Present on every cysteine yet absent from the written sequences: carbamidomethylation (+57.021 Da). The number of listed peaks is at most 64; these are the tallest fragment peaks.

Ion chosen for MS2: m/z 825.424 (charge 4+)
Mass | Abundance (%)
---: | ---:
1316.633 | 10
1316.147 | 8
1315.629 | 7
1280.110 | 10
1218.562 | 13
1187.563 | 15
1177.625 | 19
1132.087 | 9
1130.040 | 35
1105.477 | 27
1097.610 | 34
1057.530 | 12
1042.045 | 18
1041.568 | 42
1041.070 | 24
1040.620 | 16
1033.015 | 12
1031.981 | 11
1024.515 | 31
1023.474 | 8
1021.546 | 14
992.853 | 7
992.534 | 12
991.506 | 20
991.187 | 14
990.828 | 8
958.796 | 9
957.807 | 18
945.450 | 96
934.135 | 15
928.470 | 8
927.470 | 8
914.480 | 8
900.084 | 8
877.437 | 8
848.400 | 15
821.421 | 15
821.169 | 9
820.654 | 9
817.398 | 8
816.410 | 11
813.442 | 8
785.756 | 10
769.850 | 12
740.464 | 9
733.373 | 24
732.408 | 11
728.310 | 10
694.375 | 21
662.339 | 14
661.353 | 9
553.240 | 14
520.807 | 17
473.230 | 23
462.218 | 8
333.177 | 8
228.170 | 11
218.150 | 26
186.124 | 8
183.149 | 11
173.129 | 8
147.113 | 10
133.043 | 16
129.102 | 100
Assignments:
mz,ion
147.113,y1 +K
218.150,y2 +A
333.177,y3 +D
462.218,y4 +E
662.339,y6 +SL
733.373,y7 +A
848.400,y8 +D
945.450,y9 +P
473.230,y9²⁺
1105.477,y10 +C
553.240,y10²⁺
1218.562,y11 +I
1031.981,y18²⁺
1130.040,y20²⁺ +PV
1187.563,y21²⁺ +D
1280.110,y23²⁺ +GK
1315.629,y24²⁺ +A
877.437,y24³⁺
934.135,y26³⁺ +GL
957.807,y27³⁺ +A
990.828,y28³⁺ +V
1024.515,y29³⁺ +T
1057.530,y30³⁺ +V
228.170,b2 +KV
740.464,b8
1040.620,b11 +GKD
520.807,b11²⁺
661.353,b19³⁺
1041.070,b20²⁺ +V
694.375,b20³⁺
1097.610,b21²⁺ +I
1177.625,b22²⁺ +C
129.102,y1-H2O
1023.474,y18-NH3²⁺
821.169,precursor-NH3⁴⁺
186.124,internal GK
133.043,imm. C(cam)
821.421,precursor-NH3⁴⁺+i
1041.568,b20²⁺+i
Leading candidate: KVTVAGLAGKDPVQCSRDVVICPDASLEDAK
Confidence: 99%
Modified residues: only the fixed ones
Elemental formula: C139H236N40O48S2
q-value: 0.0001
Protein's organism: Homo sapiens
Measured neutral mass: 3297.667 Da
Order not shown by the fragments: G6-L7, G9-K10, P12-V13, Q14-V19, S26-L27

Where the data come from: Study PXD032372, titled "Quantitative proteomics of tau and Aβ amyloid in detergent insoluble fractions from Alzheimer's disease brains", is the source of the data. Sample species: Homo sapiens. The enzyme used for digestion was Lys-N. Mass spectrometer: Orbitrap Eclipse. Fragmentation method: HCD.